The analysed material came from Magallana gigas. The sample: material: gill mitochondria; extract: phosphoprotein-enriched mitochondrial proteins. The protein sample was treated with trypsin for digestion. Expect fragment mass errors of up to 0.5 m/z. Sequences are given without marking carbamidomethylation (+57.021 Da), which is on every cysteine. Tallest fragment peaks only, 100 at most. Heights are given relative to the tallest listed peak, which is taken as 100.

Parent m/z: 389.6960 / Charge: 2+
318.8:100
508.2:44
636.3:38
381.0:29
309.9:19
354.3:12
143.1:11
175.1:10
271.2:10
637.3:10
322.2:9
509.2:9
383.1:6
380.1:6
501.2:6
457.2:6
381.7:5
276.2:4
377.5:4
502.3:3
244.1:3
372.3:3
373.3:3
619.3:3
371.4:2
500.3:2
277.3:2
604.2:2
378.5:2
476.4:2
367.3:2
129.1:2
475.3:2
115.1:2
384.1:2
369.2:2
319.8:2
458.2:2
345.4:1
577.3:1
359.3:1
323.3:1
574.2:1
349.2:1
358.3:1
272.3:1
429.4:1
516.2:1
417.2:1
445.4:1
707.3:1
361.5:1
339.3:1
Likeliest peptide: AAQDAFR (confidence 98%)
PTMs: none
Calculated monoisotopic mass: 777.3770 Da
Precursor mass error: +0.6 ppm
Intensity explained: 78%
Bonds covered: 5 of 6
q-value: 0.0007
Precursor neutral mass: 777.377 Da
Order not shown by the fragments: D4-A5
Marked peaks: 318.8 is y5^2+, 508.2 is y4, 636.3 is y5, 381.0 is prec-18^2+, 309.9 is y5-18^2+, 354.3 is y6^2+, 143.1 is b2, 175.1 is y1, 271.2 is b3, 637.3 is y5 isotope, 322.2 is y2, 509.2 is y4 isotope, 457.2 is b5, 619.3 is y5-17, 604.2 is b6, 458.2 is b5 isotope